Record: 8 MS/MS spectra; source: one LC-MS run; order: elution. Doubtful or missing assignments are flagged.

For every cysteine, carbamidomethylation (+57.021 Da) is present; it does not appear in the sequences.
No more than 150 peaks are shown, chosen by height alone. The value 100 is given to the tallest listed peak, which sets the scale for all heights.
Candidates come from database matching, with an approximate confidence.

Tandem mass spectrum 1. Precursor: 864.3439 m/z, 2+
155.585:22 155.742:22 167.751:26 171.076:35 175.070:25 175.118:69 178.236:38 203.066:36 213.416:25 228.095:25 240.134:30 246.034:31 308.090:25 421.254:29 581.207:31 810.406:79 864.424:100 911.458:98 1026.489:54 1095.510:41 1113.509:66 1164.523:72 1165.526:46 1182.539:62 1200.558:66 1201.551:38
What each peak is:
| m/z | ion |
|---|---|
| 175.118 | y1 +R |
| 421.254 | y3 +FV |
| 810.406 | y7 |
| 911.458 | y8 +T |
| 1026.489 | y9 +D |
| 1113.509 | y10 +S |
| 1200.558 | y11 +S |
| 203.066 | b2 +SD |
| 1095.510 | y10-H2O |
| 1182.539 | y11-H2O |
| 175.070 | a2 |
Interpretation: SDGS[Phospho]TSSDTTSNSFVR (possible) or SDGSTS[Phospho]SDTTSNSFVR (unlikely) or SDGST[Phospho]SSDTTSNSFVR (unlikely) or SDGSTSS[Phospho]DTTSNSFVR (unlikely)
Precursor neutral mass: 1726.673 Da

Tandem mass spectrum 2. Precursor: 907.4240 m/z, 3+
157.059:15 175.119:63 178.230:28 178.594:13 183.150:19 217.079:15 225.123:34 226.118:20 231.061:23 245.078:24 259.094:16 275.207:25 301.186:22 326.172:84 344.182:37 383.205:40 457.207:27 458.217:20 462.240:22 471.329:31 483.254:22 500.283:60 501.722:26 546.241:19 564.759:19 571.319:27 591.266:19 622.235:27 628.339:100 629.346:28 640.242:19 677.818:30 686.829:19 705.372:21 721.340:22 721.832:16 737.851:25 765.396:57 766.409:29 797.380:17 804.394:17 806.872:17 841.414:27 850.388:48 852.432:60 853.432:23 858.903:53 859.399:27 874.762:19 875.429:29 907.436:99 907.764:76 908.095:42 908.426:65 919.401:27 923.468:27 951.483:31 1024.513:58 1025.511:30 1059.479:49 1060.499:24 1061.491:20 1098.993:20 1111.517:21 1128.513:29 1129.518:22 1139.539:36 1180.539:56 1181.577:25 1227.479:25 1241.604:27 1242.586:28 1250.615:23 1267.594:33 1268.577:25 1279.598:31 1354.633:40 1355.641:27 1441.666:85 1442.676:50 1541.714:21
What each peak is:
| m/z | ion |
|---|---|
| 175.119 | y1 +R |
| 500.283 | y4 +PLD |
| 571.319 | y5 +A |
| 628.339 | y6 +G |
| 765.396 | y7 +H |
| 383.205 | y7(2+) |
| 852.432 | y8 +S |
| 923.468 | y9 +A |
| 462.240 | y9(2+) |
| 1024.513 | y10 +T |
| 1139.539 | y11 +D |
| 1267.594 | y12 +Q |
| 1354.633 | y13 +S |
| 677.818 | y13(2+) |
| 1441.666 | y14 +S |
| 721.340 | y14(2+) |
| 640.242 | b5 |
| 850.388 | b7 +PL |
| 1180.539 | b11 |
| 1279.598 | b12 +V |
| 483.254 | y4-NH3 |
| 797.380 | y16-H2O(2+) |
| 622.235 | b5-H2O |
| 919.401 | b8-H2O |
| 546.241 | b10-H2O(2+) |
| 874.762 | precursor-H3PO4(3+) |
| 226.118 | GAP internal |
| 326.172 | PLD internal |
| 629.346 | y6 13C |
| 853.432 | y8 13C |
| 1025.511 | y10 13C |
| 1355.641 | y13 13C |
| 1442.676 | y14 13C |
Interpretation: SRS[Phospho]QTPLSTAAVSSQDTASHGAPLDR (possible) or SRSQT[Phospho]PLSTAAVSSQDTASHGAPLDR (unlikely) or S[Phospho]RSQTPLSTAAVSSQDTASHGAPLDR (unlikely)
Precursor neutral mass: 2719.250 Da

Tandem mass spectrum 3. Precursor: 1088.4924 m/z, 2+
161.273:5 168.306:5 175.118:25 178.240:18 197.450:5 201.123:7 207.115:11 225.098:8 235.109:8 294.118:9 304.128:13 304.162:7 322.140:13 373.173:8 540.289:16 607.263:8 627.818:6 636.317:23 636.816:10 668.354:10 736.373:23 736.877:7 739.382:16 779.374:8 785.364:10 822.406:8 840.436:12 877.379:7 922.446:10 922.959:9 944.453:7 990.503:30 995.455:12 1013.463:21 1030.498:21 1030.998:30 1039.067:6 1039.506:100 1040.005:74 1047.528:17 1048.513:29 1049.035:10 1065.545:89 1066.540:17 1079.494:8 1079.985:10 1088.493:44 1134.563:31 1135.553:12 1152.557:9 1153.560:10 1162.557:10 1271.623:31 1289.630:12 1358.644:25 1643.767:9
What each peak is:
| m/z | ion |
|---|---|
| 175.118 | y1 +R |
| 304.162 | y2 +E |
| 540.289 | y4 +HV |
| 668.354 | y5 +Q |
| 739.382 | y6 +A |
| 840.436 | y7 +T |
| 1065.545 | y9 +PQ |
| 785.364 | y13(2+) |
| 235.109 | b2 +SF |
| 322.140 | b3 +S |
| 607.263 | b6 +LGD |
| 944.453 | b9 +LSH |
| 1047.528 | y9-H2O |
| 1048.513 | y9-NH3 |
| 1134.563 | y10-H3PO4 |
| 1271.623 | y11-H3PO4 |
| 636.317 | y11-H3PO4(2+) |
| 1358.644 | y12-H3PO4 |
| 736.373 | y13-H3PO4(2+) |
| 1643.767 | y15-H3PO4 |
| 822.406 | y15-H3PO4(2+) |
| 922.446 | y17-H3PO4(2+) |
| 304.128 | b3-H2O |
| 1013.463 | b10-H3PO4 |
| 207.115 | a2 |
| 1039.506 | precursor-H3PO4(2+) |
| 1079.494 | precursor-H2O(2+) |
| 1088.493 | precursor(2+) |
| 201.123 | SL internal |
| 225.098 | SH internal |
| 373.173 | SLGD internal |
| 636.816 | y11-H3PO4(2+) 13C |
| 736.877 | y13-H3PO4(2+) 13C |
| 1040.005 | precursor-H3PO4(2+) 13C |
| 1066.540 | y9 13C |
Interpretation: SFSLGDLSHS[Phospho]PQTAQHVER (confident)
Molecular formula: C89H139N28O34P
Mass error: -2.0 ppm
Precursor neutral mass: 2174.970 Da

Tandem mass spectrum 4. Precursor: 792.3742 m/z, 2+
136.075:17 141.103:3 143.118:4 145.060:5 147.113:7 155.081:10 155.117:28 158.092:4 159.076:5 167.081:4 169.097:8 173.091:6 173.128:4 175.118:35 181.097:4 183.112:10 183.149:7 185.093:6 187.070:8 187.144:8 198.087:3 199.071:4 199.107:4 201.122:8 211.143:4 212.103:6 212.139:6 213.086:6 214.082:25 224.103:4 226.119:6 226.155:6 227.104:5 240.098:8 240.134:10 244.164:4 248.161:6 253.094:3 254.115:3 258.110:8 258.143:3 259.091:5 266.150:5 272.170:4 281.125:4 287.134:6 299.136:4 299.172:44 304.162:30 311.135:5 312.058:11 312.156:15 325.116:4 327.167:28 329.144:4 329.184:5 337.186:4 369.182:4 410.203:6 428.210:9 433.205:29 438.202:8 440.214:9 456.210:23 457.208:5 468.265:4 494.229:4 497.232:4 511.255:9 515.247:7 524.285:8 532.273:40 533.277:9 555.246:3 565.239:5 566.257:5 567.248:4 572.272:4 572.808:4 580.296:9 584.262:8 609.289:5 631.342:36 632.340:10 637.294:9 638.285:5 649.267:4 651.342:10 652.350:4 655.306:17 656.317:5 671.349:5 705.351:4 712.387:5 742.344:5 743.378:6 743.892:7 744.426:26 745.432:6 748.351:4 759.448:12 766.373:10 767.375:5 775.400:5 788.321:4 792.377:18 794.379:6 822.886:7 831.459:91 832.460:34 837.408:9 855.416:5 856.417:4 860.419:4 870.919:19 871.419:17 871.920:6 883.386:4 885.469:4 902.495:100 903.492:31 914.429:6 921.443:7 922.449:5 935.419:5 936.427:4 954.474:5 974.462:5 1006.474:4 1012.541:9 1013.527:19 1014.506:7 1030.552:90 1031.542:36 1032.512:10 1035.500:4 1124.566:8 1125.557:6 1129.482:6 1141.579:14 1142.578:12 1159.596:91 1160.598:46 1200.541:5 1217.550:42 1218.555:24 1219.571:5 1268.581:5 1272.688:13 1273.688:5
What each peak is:
| m/z | ion |
|---|---|
| 175.118 | y1 +R |
| 304.162 | y2 +E |
| 433.205 | y3 +E |
| 532.273 | y4 +V |
| 631.342 | y5 +V |
| 744.426 | y6 +L |
| 831.459 | y7 +S |
| 902.495 | y8 +A |
| 1030.552 | y9 +Q |
| 1159.596 | y10 +E |
| 1272.688 | y11 +I |
| 145.060 | b2 +SG |
| 312.058 | b3 +S[Phospho] |
| 158.092 | y1-NH3 |
| 287.134 | y2-NH3 |
| 515.247 | y4-NH3 |
| 885.469 | y8-NH3 |
| 1012.541 | y9-H2O |
| 1013.527 | y9-NH3 |
| 1141.579 | y10-H2O |
| 671.349 | y12-H3PO4(2+) |
| 214.082 | b3-H3PO4 |
| 327.167 | b4-H3PO4 |
| 456.210 | b5-H3PO4 |
| 584.262 | b6-H3PO4 |
| 655.306 | b7-H3PO4 |
| 742.344 | b8-H3PO4 |
| 855.416 | b9-H3PO4 |
| 743.378 | precursor-H3PO4(2+) |
| 159.076 | AS internal |
| 173.128 | SL-CO internal |
| 183.112 | SL-H2O internal |
| 201.122 | SL internal |
| 240.098 | EQ-H2O internal |
| 258.110 | EQ internal |
| 259.091 | EE internal |
| 311.135 | EQA-H2O internal |
| 329.144 | EQA internal |
| 533.277 | y4 13C |
| 632.340 | y5 13C |
| 745.432 | y6 13C |
| 832.460 | y7 13C |
| 856.417 | b9-H3PO4 13C |
| 903.492 | y8 13C |
| 1142.578 | y10-H2O 13C |
| 1160.598 | y10 13C |
| 1273.688 | y11 13C |
Interpretation: SGS[Phospho]IEQASLVVEER (probable) or S[Phospho]GSIEQASLVVEER (unlikely)
Molecular formula: C62H107N18O28P
Mass error: +6.2 ppm
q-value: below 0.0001
Precursor neutral mass: 1582.734 Da

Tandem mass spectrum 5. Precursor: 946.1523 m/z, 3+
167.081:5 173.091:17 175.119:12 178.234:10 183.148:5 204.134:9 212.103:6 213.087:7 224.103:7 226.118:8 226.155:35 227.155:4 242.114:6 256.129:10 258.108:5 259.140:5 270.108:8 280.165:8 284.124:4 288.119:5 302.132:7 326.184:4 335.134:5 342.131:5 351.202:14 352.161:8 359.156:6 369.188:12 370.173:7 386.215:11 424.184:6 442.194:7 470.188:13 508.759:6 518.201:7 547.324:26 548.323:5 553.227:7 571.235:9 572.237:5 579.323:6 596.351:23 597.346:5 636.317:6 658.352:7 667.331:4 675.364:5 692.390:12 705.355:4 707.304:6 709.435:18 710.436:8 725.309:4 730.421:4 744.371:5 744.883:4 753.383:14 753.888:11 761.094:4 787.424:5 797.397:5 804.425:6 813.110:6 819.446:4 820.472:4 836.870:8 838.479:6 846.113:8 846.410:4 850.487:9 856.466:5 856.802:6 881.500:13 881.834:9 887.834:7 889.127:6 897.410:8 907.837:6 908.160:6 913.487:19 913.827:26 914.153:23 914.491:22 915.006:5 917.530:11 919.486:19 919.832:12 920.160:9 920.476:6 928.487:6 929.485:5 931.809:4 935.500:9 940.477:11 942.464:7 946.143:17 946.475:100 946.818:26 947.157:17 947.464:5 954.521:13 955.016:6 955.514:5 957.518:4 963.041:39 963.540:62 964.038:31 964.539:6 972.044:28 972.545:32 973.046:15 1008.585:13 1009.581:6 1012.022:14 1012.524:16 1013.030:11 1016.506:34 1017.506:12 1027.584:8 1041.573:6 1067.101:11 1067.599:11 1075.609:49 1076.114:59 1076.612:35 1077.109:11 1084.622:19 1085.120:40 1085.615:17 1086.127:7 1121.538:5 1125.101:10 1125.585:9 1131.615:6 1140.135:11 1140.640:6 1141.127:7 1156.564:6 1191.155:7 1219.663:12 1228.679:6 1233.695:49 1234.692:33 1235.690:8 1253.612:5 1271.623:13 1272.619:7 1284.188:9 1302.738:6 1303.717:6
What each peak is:
| m/z | ion |
|---|---|
| 175.119 | y1 +R |
| 386.215 | y3 +PN |
| 596.351 | y5 +PL |
| 709.435 | y6 +L |
| 838.479 | y7 +E |
| 1008.585 | y9 +GL |
| 1233.695 | y11 +PQ |
| 1012.022 | y18(2+) |
| 173.091 | b2 +TA |
| 302.132 | b3 +E |
| 359.156 | b4 +G |
| 369.188 | y3-NH3 |
| 579.323 | y5-NH3 |
| 820.472 | y7-H2O |
| 850.487 | y16-H3PO4(2+) |
| 963.041 | y18-H3PO4(2+) |
| 1075.609 | y20-H3PO4(2+) |
| 1140.135 | y21-H3PO4(2+) |
| 284.124 | b3-H2O |
| 442.194 | b5-H2O |
| 571.235 | b6-H2O |
| 753.383 | b15-H3PO4(2+) |
| 913.487 | precursor-H3PO4(3+) |
| 940.477 | precursor-NH3(3+) |
| 946.143 | precursor(3+) |
| 258.108 | AEG internal |
| 270.108 | EGT-H2O internal |
| 288.119 | EGT internal |
| 572.237 | b6-H2O 13C |
| 710.436 | y6 13C |
| 753.888 | b15-H3PO4(2+) 13C |
| 913.827 | precursor-H3PO4(3+) 13C |
| 914.153 | precursor-H3PO4(3+) 13C2 |
| 914.491 | precursor-H3PO4(3+) 13C3 |
| 963.540 | y18-H3PO4(2+) 13C |
| 964.038 | y18-H3PO4(2+) 13C2 |
| 964.539 | y18-H3PO4(2+) 13C3 |
| 1009.581 | y9 13C |
| 1012.524 | y18(2+) 13C |
| 1013.030 | y18(2+) 13C2 |
| 1076.114 | y20-H3PO4(2+) 13C |
| 1076.612 | y20-H3PO4(2+) 13C2 |
| 1077.109 | y20-H3PO4(2+) 13C3 |
| 1140.640 | y21-H3PO4(2+) 13C |
| 1234.692 | y11 13C |
| 1235.690 | y11 13C2 |
Interpretation: TAEGTEPKPQGAIRS[Phospho]PQGLELPLPNR (confident)
Molecular formula: C119H199N36O42P
Mass error: +2.5 ppm
Precursor neutral mass: 2835.435 Da

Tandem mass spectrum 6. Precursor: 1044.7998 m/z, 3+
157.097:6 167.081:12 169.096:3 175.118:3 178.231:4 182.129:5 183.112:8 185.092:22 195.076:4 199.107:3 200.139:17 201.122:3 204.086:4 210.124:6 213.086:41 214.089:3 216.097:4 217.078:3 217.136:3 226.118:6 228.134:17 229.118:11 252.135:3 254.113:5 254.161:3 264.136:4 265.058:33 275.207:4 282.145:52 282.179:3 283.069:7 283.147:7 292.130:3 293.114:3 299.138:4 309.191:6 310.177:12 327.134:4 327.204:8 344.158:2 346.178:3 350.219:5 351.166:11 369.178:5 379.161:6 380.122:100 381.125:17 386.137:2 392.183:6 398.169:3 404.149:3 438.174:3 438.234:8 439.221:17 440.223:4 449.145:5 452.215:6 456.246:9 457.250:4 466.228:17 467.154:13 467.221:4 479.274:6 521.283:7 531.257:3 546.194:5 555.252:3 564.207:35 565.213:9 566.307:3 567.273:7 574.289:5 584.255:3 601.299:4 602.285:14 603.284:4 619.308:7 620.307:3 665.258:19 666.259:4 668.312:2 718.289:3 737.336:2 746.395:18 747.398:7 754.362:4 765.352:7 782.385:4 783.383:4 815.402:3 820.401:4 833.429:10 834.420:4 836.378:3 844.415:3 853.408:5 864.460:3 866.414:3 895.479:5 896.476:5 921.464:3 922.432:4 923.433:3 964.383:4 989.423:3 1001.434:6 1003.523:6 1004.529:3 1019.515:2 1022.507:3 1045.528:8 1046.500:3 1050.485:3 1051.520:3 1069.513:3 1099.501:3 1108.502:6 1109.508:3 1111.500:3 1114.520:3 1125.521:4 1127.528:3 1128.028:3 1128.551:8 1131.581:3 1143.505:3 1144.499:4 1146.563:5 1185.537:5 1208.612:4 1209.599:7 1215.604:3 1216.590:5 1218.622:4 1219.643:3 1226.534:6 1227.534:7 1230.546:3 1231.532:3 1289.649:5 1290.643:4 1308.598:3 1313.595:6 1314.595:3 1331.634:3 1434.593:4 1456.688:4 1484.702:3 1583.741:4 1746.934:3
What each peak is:
| m/z | ion |
|---|---|
| 283.069 | y2 +S[Phospho]P |
| 380.122 | y3 +P |
| 467.154 | y4 +S |
| 564.207 | y5 +P |
| 665.258 | y6 +T |
| 964.383 | y9 +PAM |
| 228.134 | b2 +QV |
| 327.204 | b3 +V |
| 456.246 | b4 +E |
| 619.308 | b5 +Y |
| 853.408 | b7 +YA |
| 1125.521 | b10 +SQG |
| 185.092 | y2-H3PO4 |
| 265.058 | y2-H2O |
| 282.145 | y3-H3PO4 |
| 369.178 | y4-H3PO4 |
| 449.145 | y4-H2O |
| 466.228 | y5-H3PO4 |
| 546.194 | y5-H2O |
| 567.273 | y6-H3PO4 |
| 866.414 | y9-H3PO4 |
| 815.402 | y17-H3PO4(2+) |
| 210.124 | b2-H2O |
| 309.191 | b3-H2O |
| 310.177 | b3-NH3 |
| 438.234 | b4-H2O |
| 439.221 | b4-NH3 |
| 601.299 | b5-H2O |
| 602.285 | b5-NH3 |
| 765.352 | b6-NH3 |
| 836.378 | b7-NH3 |
| 922.432 | b8-H2O |
| 1050.485 | b9-H2O |
| 1108.502 | b10-NH3 |
| 200.139 | a2 |
| 169.096 | AP internal |
| 199.107 | TP internal |
| 201.122 | VE-CO internal |
| 216.097 | SQ internal |
| 226.118 | PGA internal |
| 229.118 | VE internal |
| 254.161 | PR internal |
| 293.114 | EY internal |
| 299.138 | YY-CO internal |
| 327.134 | YY internal |
| 344.158 | ASQG internal |
| 392.183 | VEY internal |
| 398.169 | YYA internal |
| 479.274 | PGAPR internal |
| 283.147 | y3-H3PO4 13C |
| 381.125 | y3 13C |
| 440.223 | b4-NH3 13C |
| 457.250 | b4 13C |
| 565.213 | y5 13C |
| 603.284 | b5-NH3 13C |
| 620.307 | b5 13C |
| 666.259 | y6 13C |
| 923.433 | b8-H2O 13C |
| 1109.508 | b10-NH3 13C |
Interpretation: QVVEYYASQGIS[Phospho]PGAPRPSTPAMTPSPS[Phospho]P (likely) or QVVEYYASQGISPGAPRPST[Phospho]PAMTPSPS[Phospho]P (unlikely) or QVVEYYASQGISPGAPRPS[Phospho]TPAMTPSPS[Phospho]P (unlikely)
Precursor neutral mass: 3131.378 Da

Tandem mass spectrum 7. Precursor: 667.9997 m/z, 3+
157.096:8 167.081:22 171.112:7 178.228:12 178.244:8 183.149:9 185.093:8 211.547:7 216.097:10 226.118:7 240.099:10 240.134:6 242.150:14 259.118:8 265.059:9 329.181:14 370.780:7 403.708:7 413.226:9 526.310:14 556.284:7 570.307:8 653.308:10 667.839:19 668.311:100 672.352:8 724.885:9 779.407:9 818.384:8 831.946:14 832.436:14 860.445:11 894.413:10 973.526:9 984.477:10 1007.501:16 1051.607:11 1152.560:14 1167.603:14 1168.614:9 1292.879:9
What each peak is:
| m/z | ion |
|---|---|
| 653.308 | y5 |
| 1152.560 | y9 |
| 242.150 | b2 +LQ |
| 329.181 | b3 +S |
| 724.885 | b12(2+) |
| 831.946 | y14-H3PO4(2+) |
Interpretation: LQSQLLS[Phospho]IEKEVDEYK (possible) or LQSQLLSIEKEVDEY[Phospho]K (unlikely) or LQS[Phospho]QLLSIEKEVDEYK (unlikely)
Precursor neutral mass: 2000.977 Da

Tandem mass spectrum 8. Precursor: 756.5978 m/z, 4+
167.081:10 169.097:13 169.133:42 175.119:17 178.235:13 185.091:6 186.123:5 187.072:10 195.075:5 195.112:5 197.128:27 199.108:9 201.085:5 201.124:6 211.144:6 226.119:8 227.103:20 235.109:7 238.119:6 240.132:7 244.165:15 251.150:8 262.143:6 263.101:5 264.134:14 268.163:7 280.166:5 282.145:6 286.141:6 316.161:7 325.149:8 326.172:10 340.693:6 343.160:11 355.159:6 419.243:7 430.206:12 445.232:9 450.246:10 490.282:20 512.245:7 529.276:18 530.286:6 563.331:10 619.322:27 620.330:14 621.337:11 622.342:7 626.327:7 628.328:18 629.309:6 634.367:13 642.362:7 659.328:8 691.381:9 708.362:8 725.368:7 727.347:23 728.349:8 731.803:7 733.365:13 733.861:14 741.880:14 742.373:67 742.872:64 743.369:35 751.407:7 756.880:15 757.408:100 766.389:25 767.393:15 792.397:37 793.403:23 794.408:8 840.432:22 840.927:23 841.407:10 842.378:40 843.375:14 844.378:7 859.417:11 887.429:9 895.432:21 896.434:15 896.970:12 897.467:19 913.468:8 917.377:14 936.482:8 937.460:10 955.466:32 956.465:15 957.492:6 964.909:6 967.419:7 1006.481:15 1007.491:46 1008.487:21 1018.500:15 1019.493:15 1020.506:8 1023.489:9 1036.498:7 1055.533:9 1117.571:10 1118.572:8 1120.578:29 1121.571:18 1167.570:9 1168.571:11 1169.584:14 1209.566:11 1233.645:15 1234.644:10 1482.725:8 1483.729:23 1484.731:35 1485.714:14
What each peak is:
| m/z | ion |
|---|---|
| 175.119 | y1 +R |
| 419.243 | y3 +LM |
| 490.282 | y4 +A |
| 619.322 | y5 +E |
| 766.389 | y6 +F |
| 895.432 | y7 +E |
| 1023.489 | y8 +Q |
| 512.245 | y8(2+) |
| 185.091 | b2 +SP |
| 343.160 | b4 +GT |
| 167.081 | b2-H2O |
| 325.149 | b4-H2O |
| 887.429 | b19-H3PO4(2+) |
| 620.330 | y5 13C |
| 621.337 | y5 13C2 |
| 622.342 | y5 13C3 |
| 767.393 | y6 13C |
| 896.434 | y7 13C |
Interpretation: SPGTPAGEGSGS[Phospho]PPKWQIGEQEFEALMR (possible) or SPGTPAGEGS[Phospho]GSPPKWQIGEQEFEALMR (unlikely) or S[Phospho]PGTPAGEGSGSPPKWQIGEQEFEALMR (unlikely)
Precursor neutral mass: 3022.362 Da
Likely co-fragmented peptide: HIAQLAGNSDLILPVPAFNVINGGSHAGNK (4+), giving b2 251.150, b4 450.246, b5 563.331, b6 634.367, b7 691.381, y8 727.347, b10 1007.491, b11 1120.578

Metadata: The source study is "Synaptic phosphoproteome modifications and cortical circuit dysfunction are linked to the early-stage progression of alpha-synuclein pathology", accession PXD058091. The sample originates from Mus musculus. Conditions of this sample: strain: C57; material: sensorimotor cortex homogenate; treatment: alpha-synuclein preformed fibrils; time: 3 months post-injection; extract: phosphopeptide enrichment (PolyMAC). Digestion: trypsin. Instrument used: Orbitrap Fusion Lumos. Fragmentation used: HCD.